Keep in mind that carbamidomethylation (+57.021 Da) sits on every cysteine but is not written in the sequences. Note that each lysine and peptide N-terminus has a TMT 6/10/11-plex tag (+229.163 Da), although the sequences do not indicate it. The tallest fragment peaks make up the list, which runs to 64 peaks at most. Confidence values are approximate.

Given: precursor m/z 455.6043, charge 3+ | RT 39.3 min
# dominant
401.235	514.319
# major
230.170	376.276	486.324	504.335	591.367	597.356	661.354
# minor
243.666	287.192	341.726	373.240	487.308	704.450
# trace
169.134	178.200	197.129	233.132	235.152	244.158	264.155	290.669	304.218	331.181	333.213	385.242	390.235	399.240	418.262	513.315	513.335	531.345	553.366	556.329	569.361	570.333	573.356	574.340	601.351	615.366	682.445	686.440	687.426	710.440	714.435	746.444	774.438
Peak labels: y1 +K (376.276); y2 +Q (504.335); y3 +S (591.367); y4 +L (704.450); b1 +G (287.192); b2 +N (401.235); b3 +I (514.319); b4 +M[+15.9949] (661.354); b5 +L (774.438); y2-NH3 (487.308); y2-NH3++ (244.158); y3-H2O (573.356); y3-NH3 (574.340); y4-H2O (686.440); y4-NH3 (687.426); b4-CH4SO (597.356); b5-CH4SO (710.440); a2 (373.240); a3 (486.324); a5 (746.444); intact tag (230.170)
Likeliest peptide: GNIM[+15.9949]LSQK
How sure: confident
Chemical formula: C53[13C]8H107N13[15N]2O17S; Calculated mass: 1363.7899 Da; Matched intensity: 87%; Cleavages seen: 7 of 7; Source protein: Peroxisomal multifunctional enzyme type 2 (Hsd17b4, P51660); Neutral mass: 1363.791 Da; Order not fixed by the main ion series: none

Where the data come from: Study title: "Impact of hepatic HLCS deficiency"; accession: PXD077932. Sample species: Mus musculus. Recorded for this sample: run type: fraction series; material: liver; genotype: Hlcs floxed; time: 24 h fasted; tmt mix: eGFP-injected control and iCre-injected Hlcs liver knockout; fraction: 7. For digestion, trypsin was used. Instrument: Orbitrap Fusion Lumos, HCD.